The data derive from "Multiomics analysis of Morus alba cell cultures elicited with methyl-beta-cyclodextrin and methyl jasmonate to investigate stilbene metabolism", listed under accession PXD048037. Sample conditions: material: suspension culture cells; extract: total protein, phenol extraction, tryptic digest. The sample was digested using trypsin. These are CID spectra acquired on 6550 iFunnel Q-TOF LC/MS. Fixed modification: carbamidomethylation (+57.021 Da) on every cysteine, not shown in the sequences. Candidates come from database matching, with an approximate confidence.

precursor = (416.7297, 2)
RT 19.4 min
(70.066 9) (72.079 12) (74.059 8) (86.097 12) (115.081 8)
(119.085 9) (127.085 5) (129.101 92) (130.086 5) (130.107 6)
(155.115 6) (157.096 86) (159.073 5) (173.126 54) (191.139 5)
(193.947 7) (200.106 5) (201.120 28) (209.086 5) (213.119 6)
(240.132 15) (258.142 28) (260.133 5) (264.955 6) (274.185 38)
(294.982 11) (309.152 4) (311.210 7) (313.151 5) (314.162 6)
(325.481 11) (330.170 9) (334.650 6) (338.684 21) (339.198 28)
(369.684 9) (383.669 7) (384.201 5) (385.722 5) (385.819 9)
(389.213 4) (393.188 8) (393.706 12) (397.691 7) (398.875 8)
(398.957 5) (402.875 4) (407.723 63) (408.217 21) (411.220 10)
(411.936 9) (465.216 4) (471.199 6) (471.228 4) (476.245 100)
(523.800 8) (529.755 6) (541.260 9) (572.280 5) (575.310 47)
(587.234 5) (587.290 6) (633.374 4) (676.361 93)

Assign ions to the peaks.
immonium V = 72.079, immonium T = 74.059, a2 = 129.101, a2 13C = 130.107, b2 = 157.096, int. VT-CO = 173.126, int. VT = 201.120, b3-H2O = 240.132, b3 = 258.142, y2 = 274.185, y6-NH3++ = 330.170, y6++ = 338.684, b4-H2O = 339.198, y3 = 389.213, prec-H2O++ = 407.723, prec-NH3++ = 408.217, y4 = 476.245, b6-H2O = 541.260, y5 = 575.310, y6 = 676.361

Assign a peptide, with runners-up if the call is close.
GVTVSDVR
Match probability: 99%
Could also be: -

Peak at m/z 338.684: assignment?
m/z 338.684: y6++, the last 6 residues (TVSDVR), charge 2+.